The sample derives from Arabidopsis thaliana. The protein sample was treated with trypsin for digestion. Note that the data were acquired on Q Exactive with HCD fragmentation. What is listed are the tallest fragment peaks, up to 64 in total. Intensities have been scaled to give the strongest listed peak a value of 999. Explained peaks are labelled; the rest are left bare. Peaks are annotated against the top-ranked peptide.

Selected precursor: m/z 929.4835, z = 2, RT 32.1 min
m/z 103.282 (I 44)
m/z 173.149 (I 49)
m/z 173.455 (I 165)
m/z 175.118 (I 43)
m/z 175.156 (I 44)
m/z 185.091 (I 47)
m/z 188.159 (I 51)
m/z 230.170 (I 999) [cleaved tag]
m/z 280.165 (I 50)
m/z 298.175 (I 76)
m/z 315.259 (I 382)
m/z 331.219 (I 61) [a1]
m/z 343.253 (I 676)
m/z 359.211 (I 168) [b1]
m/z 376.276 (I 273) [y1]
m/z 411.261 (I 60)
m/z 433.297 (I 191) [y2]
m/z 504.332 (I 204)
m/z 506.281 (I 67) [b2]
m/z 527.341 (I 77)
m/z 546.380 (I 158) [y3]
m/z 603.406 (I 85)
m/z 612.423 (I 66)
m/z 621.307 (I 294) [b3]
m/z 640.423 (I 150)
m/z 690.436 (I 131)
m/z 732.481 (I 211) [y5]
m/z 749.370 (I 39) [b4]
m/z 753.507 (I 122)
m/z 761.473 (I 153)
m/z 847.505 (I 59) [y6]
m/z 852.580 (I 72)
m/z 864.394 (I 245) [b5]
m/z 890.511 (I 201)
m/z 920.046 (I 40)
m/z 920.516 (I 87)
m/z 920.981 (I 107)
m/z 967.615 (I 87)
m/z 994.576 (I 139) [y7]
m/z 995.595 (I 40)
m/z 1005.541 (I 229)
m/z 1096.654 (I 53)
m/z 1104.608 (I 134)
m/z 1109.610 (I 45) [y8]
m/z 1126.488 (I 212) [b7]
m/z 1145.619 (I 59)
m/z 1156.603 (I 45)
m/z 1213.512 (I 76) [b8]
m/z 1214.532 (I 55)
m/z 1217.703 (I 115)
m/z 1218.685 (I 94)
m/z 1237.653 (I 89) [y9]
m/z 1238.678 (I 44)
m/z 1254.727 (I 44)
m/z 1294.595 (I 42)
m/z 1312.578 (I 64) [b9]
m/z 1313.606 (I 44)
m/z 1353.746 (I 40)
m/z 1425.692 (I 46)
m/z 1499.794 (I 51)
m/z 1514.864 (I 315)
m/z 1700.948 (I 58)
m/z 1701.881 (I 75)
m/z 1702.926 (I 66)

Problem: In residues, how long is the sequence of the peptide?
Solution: Length: 12 residues.

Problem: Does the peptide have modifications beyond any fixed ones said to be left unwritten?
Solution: Yes, it has a TMT 6/10/11-plex tag on the N-terminus and a TMT 6/10/11-plex tag on K12.

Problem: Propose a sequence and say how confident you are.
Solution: (+229.16)-EFDQDFDSVLGK(+229.16)
Probability: 0.99
Could also be: none

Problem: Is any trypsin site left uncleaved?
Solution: Zero missed sites.

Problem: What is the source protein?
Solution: Low-temperature-induced 78 kDa protein (RD29A, Q06738), residues 277 to 288; number of other genes with the same peptide: 3.

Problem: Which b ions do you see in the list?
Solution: b1, b2, b3, b4, b5, b7, b8 and b9.

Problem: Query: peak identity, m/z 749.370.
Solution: Peak at m/z 749.370, assigned b4: the first 4 residues (EFDQ), charge 1+.